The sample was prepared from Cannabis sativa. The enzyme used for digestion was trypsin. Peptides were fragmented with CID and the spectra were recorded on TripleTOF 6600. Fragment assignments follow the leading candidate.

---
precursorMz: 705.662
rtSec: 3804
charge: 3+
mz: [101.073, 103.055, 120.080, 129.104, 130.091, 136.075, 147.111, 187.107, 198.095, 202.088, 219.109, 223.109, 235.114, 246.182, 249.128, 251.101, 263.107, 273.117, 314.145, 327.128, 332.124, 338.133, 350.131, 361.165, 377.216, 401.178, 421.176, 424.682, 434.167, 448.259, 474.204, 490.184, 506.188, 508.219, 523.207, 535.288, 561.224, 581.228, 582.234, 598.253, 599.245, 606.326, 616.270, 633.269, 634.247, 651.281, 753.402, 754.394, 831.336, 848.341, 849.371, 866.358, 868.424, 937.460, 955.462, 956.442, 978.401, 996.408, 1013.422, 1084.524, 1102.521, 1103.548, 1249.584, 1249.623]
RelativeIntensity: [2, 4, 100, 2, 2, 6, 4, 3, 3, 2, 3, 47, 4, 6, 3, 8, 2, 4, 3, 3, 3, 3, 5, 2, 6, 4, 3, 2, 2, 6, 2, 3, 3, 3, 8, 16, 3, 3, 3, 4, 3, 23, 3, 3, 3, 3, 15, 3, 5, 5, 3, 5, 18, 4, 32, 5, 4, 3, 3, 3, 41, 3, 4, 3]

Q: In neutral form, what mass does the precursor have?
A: A neutral mass of 2113.964 Da follows from (m/z − 1.00728) × 3.

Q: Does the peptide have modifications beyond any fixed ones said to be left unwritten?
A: No, nothing to report.

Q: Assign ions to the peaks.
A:
y1 147.111
y2 246.182
y3 377.216
y4 448.259
y5 535.288
y6 606.326
y7 753.402
y8 868.424
y9 955.462
y10 1102.521
y11 1249.584
b2 251.101
b3 338.133
b5 523.207
b6 651.281
b8 866.358
b9 1013.422
y9-H2O 937.460
y10-H2O 1084.524
b4-H2O 434.167
b5-NH3 506.188
b6-H2O 633.269
b6-NH3 634.247
b8-H2O 848.341
b9-NH3 996.408
a2 223.109
int FA 219.109
int SNA 273.117
int NAQ 314.145
int FSD-H2O 332.124
int FSD 350.131
int SNAQ 401.178
immonium F 120.080
immonium Y 136.075

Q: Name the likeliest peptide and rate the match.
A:
  SYSNAQNTFFSDFASAMVK - firm, 99%

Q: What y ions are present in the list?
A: y1, y2, y3, y4, y5, y6, y7, y8, y9, y10 and y11.

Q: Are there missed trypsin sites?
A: No.

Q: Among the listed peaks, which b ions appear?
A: b2, b3, b5, b6, b8 and b9.